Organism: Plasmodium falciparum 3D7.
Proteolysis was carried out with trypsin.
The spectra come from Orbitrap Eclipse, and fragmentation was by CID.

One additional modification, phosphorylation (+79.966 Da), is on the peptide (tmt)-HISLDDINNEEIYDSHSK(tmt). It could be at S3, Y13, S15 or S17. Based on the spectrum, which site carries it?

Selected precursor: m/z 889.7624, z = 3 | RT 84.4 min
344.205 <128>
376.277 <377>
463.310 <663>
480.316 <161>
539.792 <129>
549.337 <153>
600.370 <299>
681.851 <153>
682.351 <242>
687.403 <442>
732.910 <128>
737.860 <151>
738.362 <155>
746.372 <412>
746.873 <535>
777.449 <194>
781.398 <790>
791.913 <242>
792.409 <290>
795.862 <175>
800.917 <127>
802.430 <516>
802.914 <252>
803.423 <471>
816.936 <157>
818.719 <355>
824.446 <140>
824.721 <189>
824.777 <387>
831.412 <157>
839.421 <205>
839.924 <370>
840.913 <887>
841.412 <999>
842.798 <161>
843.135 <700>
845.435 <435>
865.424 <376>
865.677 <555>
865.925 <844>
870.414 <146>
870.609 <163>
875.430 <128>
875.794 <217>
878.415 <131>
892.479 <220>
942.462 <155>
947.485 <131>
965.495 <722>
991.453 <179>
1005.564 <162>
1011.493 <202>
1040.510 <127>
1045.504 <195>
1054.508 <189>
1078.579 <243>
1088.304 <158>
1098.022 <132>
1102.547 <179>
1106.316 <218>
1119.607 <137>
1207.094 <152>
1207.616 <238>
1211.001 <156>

With the modification on S3 there is a fit to y6+ at 965.495, y7+ at 1078.579 and y8+ at 1207.616; with it on Y13 there is not. Modification at S3 explains y4+ at 687.403, y5+ at 802.430 and y6+ at 965.495; modification at S15 does not. Looking at y2+ at 463.310, y5+ at 802.430 and y6+ at 965.495, the match is with S3, not with S17. Site: S3. Peptide: (tmt)-HIS(ph)LDDINNEEIYDSHSK(tmt).

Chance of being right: 99%
Identified fragments: 344.205 (y4++) | 376.277 (y1+) | 463.310 (y2+) | 480.316 (b2+) | 539.792 (y7++) | 549.337 (b3-H3PO4+) | 600.370 (y3+) | 681.851 (b10-H3PO4++) | 682.351 (b10-H3PO4++ M+1) | 687.403 (y4+) | 746.372 (b11-H3PO4++) | 746.873 (b11-H3PO4++ M+1) | 777.449 (b5-H3PO4+) | 802.430 (y5+) | 802.914 (b12-H3PO4++) | 839.421 (y12++) | 839.924 (y12++ M+1) | 875.430 (b5+) | 892.479 (b6-H3PO4+) | 947.485 (y6-H2O+) | 965.495 (y6+) | 1005.564 (b7-H3PO4+) | 1045.504 (y16-H3PO4++) | 1078.579 (y7+) | 1119.607 (b8-H3PO4+) | 1207.616 (y8+)